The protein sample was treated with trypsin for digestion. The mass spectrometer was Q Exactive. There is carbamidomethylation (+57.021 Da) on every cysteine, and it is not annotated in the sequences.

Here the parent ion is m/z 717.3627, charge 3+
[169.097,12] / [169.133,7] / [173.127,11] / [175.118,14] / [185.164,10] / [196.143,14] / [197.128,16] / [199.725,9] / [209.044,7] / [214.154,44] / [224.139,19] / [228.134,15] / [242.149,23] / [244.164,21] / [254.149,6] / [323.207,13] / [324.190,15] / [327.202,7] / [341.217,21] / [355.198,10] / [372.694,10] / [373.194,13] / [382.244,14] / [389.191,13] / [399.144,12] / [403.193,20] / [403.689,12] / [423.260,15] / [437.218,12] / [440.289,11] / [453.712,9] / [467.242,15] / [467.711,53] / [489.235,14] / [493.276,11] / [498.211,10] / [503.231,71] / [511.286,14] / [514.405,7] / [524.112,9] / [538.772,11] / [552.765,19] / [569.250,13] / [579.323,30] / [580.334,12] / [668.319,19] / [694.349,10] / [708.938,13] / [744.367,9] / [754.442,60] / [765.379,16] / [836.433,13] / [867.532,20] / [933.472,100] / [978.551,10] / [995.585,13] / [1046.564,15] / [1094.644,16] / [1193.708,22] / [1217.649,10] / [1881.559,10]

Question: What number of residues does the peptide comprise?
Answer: 19 amino acid residues.

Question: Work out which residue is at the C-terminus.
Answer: Arginine (R)

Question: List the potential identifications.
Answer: TCHVAVHEAVLPAADLYQR
Confidence: confident

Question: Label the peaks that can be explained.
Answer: {"y8": 933.47, "b9++": 503.23, "b8++": 467.71, "y4": 579.32, "b7++": 403.19, "b10++": 552.77, "b6": 668.32, "y6": 765.38, "y9": 1046.56, "y8++": 467.24, "y1": 175.12, "y7": 836.43, "b5": 569.25, "b3": 399.14, "y5": 694.35, "b4": 498.21}
Another precursor seems to contribute: QIVVQLPGVKEPK (2+), giving b2 242.15, y2 244.16, b3 341.22, y7 754.44, y8 867.53, y9 995.59